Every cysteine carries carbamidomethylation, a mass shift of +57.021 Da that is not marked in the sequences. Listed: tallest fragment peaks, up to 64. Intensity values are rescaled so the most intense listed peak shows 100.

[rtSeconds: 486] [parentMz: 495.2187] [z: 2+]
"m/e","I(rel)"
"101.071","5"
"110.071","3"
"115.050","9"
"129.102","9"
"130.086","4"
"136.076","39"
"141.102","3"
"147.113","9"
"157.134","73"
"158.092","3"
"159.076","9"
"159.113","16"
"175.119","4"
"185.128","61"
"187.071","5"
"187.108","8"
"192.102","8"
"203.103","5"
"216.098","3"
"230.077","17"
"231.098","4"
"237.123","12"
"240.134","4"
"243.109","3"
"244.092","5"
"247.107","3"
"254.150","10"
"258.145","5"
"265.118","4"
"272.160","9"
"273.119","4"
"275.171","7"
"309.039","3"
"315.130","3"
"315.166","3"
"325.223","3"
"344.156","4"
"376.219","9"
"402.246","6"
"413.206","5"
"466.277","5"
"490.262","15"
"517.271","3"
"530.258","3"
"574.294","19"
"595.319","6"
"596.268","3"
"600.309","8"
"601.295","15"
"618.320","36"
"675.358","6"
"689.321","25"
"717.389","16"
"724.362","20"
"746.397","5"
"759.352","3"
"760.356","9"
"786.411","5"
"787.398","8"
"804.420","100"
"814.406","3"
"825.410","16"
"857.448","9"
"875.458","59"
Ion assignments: [(115.050, "b2+"), (158.092, "y1-NH3+"), (175.119, "y1+"), (230.077, "b3+"), (402.246, "y3+"), (517.271, "y4+"), (574.294, "y5+"), (689.321, "y6+"), (760.356, "y7+")]
Shortlist:
1. GGDADGDLNR [0.90]
PTMs: none
Precursor mass error: +1.9 ppm
Matched intensity: 12%
Measured neutral mass: 988.423 Da

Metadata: Digestion protease: trypsin. Instrument: Orbitrap Exploris 480, HCD.